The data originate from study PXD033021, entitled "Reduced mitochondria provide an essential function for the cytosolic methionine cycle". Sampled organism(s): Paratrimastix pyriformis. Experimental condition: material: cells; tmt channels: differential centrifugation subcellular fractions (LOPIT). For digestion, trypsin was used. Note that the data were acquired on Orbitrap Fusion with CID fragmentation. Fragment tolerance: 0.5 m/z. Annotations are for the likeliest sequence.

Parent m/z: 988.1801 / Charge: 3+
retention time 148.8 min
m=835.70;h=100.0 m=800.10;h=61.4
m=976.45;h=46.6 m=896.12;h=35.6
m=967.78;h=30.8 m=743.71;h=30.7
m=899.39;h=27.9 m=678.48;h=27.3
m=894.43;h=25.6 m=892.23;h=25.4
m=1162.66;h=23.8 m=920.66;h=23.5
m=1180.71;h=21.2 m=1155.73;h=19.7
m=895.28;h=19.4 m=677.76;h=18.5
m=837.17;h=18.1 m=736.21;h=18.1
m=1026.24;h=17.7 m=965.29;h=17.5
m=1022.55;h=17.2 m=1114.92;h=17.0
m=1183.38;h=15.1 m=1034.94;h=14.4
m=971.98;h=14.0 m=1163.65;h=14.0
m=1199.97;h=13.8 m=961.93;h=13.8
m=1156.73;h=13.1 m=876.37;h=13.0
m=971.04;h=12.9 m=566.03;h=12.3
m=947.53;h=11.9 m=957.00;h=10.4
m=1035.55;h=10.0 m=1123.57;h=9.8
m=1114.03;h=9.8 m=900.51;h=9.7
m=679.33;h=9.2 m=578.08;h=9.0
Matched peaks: 835.70 is b15²⁺ | 800.10 is b14²⁺ | 899.39 is b7 | 894.43 is y9 | 892.23 is b16²⁺ | 920.66 is b17²⁺ | 837.17 is y8 | 736.21 is y7 | 965.29 is y10 | 1022.55 is y11 | 1034.94 is b20²⁺ | 961.93 is b18-H2O²⁺ | 876.37 is y9-H2O | 971.04 is b18²⁺ | 566.03 is y5 | 1123.57 is y12 | 1114.03 is b22²⁺ | 900.51 is b7 M+1
Proposed peptides:
1) [+229.1629]-SAVLLDAPTEGAMLALGTGAGTGLC[+57.0215]SGSR (fairly confident)
Calculated mass: 2961.5102 Da
Mass error: +2.8 ppm
Share of listed intensity explained: 50%
Backbone bonds with an ion: 11 of 28
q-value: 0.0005
Protein's organism: Paratrimastix pyriformis
Observed mass: 2961.518 Da